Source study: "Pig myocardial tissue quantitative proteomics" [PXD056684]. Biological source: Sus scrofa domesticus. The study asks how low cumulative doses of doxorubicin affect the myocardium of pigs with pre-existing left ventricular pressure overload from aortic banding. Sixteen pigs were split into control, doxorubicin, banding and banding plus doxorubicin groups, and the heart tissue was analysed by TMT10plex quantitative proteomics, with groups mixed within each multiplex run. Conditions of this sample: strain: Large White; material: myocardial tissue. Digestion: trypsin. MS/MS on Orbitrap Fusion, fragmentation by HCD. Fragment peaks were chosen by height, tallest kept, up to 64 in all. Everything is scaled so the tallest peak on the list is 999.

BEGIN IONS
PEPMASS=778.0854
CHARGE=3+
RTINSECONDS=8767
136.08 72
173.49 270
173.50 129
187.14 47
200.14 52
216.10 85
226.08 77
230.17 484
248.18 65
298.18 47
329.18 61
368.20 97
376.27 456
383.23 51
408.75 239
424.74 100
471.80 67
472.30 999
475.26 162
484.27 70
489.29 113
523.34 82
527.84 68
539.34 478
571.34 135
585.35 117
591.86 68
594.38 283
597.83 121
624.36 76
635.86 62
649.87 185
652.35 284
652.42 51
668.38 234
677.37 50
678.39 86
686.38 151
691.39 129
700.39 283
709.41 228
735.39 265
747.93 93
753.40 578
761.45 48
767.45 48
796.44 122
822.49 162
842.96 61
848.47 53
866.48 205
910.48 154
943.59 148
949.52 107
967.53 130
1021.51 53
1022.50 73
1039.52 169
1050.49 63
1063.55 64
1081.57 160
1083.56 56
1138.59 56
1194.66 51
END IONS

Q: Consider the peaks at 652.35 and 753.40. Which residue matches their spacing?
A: gap=101.05; residue=threonine (T); residue mass=101.05

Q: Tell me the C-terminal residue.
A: Lysine, written K.

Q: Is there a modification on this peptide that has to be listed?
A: Yes, modified as follows: a TMT 6/10/11-plex tag on the N-terminus and a TMT 6/10/11-plex tag on K16.

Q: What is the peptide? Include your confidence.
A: [+229.1629]-ATSYTITNLVENQEYK[+229.1629]
Match confidence: 99%
Runners-up: -

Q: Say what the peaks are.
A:
376.27	y1
539.34	y2
668.38	y3
796.44	y4
910.48	y5
1039.52	y6
1138.59	y7
489.29	b3
652.35	b4
753.40	b5
866.48	b6
967.53	b7
1081.57	b8
1194.66	b9
1021.51	y6-H2O
1022.50	y6-NH3
735.39	b5-H2O
848.47	b6-H2O
949.52	b7-H2O
624.36	a4
329.18	internal-ITN
136.08	immonium Y
230.17	intact tag

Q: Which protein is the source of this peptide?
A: Titin (A0A480SN35), residues 16588 to 16603 (other genes whose proteins hold it: 19).